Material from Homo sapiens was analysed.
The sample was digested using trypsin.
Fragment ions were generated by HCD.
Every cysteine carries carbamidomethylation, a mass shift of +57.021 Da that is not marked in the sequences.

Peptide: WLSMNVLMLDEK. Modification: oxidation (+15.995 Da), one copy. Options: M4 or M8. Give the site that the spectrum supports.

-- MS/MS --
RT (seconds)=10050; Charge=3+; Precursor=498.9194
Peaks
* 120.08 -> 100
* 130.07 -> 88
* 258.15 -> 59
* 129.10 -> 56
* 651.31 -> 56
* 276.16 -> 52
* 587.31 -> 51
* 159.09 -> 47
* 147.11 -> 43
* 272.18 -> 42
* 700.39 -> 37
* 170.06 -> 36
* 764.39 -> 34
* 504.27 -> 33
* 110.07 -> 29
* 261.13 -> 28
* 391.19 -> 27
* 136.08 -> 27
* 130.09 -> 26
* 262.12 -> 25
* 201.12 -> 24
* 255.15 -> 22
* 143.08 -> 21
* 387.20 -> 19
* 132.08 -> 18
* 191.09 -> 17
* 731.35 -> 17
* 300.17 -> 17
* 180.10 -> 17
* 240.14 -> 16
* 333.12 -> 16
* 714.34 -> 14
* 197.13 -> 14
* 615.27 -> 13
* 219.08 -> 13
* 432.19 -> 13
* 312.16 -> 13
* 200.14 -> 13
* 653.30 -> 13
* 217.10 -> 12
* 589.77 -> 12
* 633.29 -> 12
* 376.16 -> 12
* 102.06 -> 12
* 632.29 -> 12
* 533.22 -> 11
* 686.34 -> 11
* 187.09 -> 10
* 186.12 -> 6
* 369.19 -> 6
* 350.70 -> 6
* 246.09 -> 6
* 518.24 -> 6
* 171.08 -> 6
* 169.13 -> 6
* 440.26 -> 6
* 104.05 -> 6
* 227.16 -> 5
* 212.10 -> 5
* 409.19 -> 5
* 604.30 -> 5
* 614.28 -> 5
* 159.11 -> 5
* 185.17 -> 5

The ion evidence from b5 at 632.29, y5 at 651.31 and y6 at 764.39 matches a modified M8 and not a modification on M4. Result: site M8, WLSMNVLM[Oxidation]LDEK.

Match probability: 99%
Labelled peaks: 102.06 -> imm. E | 104.05 -> imm. M | 129.10 -> y1-18 | 130.07 -> y2-17^2 | 130.09 -> y1-17 | 147.11 -> y1 | 159.09 -> imm. W | 187.09 -> y3-18^2 | 191.09 -> int SM-28 | 201.12 -> int LS | 219.08 -> int SM | 246.09 -> int MN | 258.15 -> y2-18 | 261.13 -> int LM[Oxidation] | 272.18 -> a2 | 276.16 -> y2 | 300.17 -> b2 | 333.12 -> int SMN | 369.19 -> b3-18 | 376.16 -> int M[Oxidation]LD | 387.20 -> b3 | 391.19 -> y3 | 432.19 -> int SMNV | 504.27 -> y4 | 518.24 -> b4 | 587.31 -> y5-64 | 589.77 -> y10-17^2 | 604.30 -> a5 | 614.28 -> b5-18 | 615.27 -> b5-17 | 632.29 -> b5 | 633.29 -> y5-18 | 651.31 -> y5 | 700.39 -> y6-64 | 714.34 -> b6-17 | 731.35 -> b6 | 764.39 -> y6